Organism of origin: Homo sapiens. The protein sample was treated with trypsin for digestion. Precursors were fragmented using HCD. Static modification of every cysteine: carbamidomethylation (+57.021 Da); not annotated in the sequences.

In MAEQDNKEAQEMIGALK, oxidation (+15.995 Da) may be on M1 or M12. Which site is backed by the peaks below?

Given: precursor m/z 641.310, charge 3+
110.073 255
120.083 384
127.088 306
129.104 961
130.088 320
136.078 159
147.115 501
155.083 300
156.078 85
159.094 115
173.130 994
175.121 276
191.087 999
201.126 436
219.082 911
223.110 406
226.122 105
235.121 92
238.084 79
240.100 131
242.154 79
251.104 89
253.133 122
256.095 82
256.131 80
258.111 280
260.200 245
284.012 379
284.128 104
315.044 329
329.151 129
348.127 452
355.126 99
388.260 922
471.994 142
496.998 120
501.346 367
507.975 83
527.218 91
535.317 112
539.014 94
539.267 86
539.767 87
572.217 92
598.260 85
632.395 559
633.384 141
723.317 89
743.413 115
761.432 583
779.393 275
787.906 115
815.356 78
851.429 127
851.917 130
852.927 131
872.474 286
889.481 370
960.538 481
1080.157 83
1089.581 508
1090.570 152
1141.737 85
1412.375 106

ion(s): b2 at 219.082, y7 at 761.432 and y10 at 1089.581 | fits: M1 | does not fit: M12. Site assignment: M1 (M[Oxidation]AEQDNKEAQEMIGALK).

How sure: 99%
Peak annotations:
y1-H2O	129.104
y1-NH3	130.088
y1	147.115
b2-CH4SO	155.083
a2	191.087
b2	219.082
IGA internal	242.154
y2	260.200
b3-CH4SO	284.128
AEQ internal	329.151
b3	348.127
y4	388.260
y5	501.346
b5-CH4SO	527.218
y7	761.432
y14-NH3++	779.393
y14++	787.906
y9	960.538
y10	1089.581